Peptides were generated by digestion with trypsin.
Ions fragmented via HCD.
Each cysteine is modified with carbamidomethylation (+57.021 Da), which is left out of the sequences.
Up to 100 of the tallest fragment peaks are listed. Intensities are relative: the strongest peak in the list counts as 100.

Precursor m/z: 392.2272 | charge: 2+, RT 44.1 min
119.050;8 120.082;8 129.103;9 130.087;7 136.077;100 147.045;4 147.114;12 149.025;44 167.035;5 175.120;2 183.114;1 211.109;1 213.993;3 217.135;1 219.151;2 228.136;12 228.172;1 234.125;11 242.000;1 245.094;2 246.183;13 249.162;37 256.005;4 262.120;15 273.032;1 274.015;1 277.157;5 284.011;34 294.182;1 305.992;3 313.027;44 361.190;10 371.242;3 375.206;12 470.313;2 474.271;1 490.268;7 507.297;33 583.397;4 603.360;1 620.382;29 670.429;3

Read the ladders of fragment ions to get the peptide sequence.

Precursor record: m/z 392.2272 | charge 2+ | neutral mass 782.440 Da.

In the y series, reading runs from the C-terminus and begins at water plus a proton (19.018):
y1 147.114: +128.096 = K
y2 246.183: +99.069 = V
y4 507.297: +261.114 = a mass that would fit F + N
y5 620.382: +113.085 = L/I
How far from the last y ion to MH+? 163.07 = Y

So far the sequence reads YL(261.114 Da)VK, with masses in place of the unread parts. Leu and Ile weigh the same, so both are written L.

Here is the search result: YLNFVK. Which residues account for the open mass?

NF weighs 261.111, for the gap of 261.114.
Peptide mass: 782.433 Da (calculated).

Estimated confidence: probable
Ion assignments: 136.077 -> immonium Y | 249.162 -> a2+ | 507.297 -> y4+ | 620.382 -> y5+ | 262.120 -> internal-NF | 246.183 -> y2+ | 375.206 -> internal-LNF | 147.114 -> y1+ | 228.136 -> internal-LN | 234.125 -> internal-NF-CO | 361.190 -> internal-NFV | 129.103 -> y1-H2O+ | 120.082 -> immonium F | 130.087 -> y1-NH3+ | 490.268 -> y4-NH3+ | 277.157 -> b2+ | 603.360 -> y5-NH3+ | 228.172 -> y2-H2O+